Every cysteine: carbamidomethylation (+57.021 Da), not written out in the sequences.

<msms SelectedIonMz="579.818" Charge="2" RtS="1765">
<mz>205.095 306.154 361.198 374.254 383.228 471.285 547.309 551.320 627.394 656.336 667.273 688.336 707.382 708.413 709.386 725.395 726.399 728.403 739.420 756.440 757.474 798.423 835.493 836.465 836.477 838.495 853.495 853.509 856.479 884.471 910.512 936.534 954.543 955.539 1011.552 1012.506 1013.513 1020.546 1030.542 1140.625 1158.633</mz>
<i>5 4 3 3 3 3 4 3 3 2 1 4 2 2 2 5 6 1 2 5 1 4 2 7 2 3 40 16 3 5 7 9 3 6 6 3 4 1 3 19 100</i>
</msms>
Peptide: FGTPERPVQK (very high)
Intensity explained: 33%
Cleavages seen: 8 of 9
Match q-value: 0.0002
Fragment matches: 853.495 is y7, 936.534 is y8-H2O, 836.465 is y7-NH3, 1011.552 is y9, 884.471 is b8, 756.440 is y6, 205.095 is b2, 688.336 is b6, 1013.513 is b9 iso1, 1012.506 is b9, 471.285 is y4, 627.394 is y5, 954.543 is y8, 707.382 is internal PERPVQ, 739.420 is y6-NH3, 835.493 is y7-H2O

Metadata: The sample originates from Xenopus laevis. The study asks which chromatin-bound and nuclear proteins interact with Polo-like kinase 1 during unperturbed DNA replication in Xenopus egg extracts. Sperm nuclei replicated in extract for 15 or 60 minutes were cross-linked, their chromatin was sheared, and it was immunoprecipitated with anti-Plk1 or pre-immune control serum before shotgun proteomics. Sample conditions: material: chromatin immunoprecipitate from sperm nuclei replicated in egg extract; extract: formaldehyde cross-linked chromatin immunoprecipitation, in-gel tryptic digest. Protease for the digest: trypsin. The peptides were measured on TripleTOF 4600.